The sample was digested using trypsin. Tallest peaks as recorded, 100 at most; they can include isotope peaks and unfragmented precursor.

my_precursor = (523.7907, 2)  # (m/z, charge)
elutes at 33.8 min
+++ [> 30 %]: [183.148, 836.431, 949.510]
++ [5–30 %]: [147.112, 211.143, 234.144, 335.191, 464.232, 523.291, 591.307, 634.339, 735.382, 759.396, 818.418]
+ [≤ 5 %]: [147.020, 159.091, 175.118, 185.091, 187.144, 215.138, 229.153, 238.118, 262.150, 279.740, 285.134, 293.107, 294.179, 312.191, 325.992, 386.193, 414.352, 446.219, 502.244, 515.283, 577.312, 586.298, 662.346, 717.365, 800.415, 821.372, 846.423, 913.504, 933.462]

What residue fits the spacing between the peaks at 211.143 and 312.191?
The residue matching the gap of 101.048 is threonine (T), residue mass 101.048.

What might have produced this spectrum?
PLTTGIETSK 99%

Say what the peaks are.
| m/z | ion |
|---|---|
| 147.112 | y(1) |
| 234.144 | y(2) |
| 335.191 | y(3) |
| 464.232 | y(4) |
| 577.312 | y(5) |
| 634.339 | y(6) |
| 735.382 | y(7) |
| 836.431 | y(8) |
| 949.510 | y(9) |
| 211.143 | b(2) |
| 312.191 | b(3) |
| 446.219 | y(4)-18 |
| 818.418 | y(8)-18 |
| 294.179 | b(3)-18 |
| 183.148 | a(2) |
| 187.144 | int. LT-28 |
| 215.138 | int. LT |

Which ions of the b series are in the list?
b2 and b3.

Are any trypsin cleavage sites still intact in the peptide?
The peptide contains none.